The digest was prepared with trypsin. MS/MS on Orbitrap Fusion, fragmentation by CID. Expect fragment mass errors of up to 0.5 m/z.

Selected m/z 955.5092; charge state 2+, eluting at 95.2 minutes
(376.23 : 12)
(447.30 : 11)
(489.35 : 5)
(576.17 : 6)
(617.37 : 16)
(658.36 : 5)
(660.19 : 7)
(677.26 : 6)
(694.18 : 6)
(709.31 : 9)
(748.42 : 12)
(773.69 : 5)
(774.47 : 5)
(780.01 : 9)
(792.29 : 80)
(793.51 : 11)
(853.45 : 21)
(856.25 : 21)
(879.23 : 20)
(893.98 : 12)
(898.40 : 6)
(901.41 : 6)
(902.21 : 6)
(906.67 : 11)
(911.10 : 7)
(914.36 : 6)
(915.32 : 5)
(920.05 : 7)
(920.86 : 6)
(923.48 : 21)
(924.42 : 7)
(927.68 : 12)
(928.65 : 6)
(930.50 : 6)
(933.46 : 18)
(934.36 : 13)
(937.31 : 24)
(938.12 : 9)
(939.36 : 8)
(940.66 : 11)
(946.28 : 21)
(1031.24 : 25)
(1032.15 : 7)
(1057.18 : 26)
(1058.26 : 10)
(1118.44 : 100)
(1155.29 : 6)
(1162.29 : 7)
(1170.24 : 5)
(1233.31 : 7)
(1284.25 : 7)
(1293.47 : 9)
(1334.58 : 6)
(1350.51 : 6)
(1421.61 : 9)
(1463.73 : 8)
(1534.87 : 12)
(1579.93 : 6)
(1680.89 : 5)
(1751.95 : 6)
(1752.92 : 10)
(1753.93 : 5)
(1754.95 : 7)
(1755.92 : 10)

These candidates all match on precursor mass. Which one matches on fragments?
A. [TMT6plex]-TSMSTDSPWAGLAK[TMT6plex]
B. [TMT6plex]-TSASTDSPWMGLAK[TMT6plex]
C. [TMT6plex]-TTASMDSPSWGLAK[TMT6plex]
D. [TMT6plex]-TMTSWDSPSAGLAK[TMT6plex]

Candidate B.

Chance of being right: 99%
Matched peaks: y1 at 376.23, y2 at 447.30, y4 at 617.37, y5 at 748.42, y7 at 1031.24, y8 at 1118.44, y10 at 1334.58, y11 at 1421.61, y13 at 1579.93, b3 at 489.35, b4 at 576.17, b5 at 677.26, b6 at 792.29, b7 at 879.23, b9 at 1162.29, b10 at 1293.47, b11 at 1350.51, b12 at 1463.73, b13 at 1534.87, parent-H2O²⁺ at 946.28, y7 iso1 at 1032.15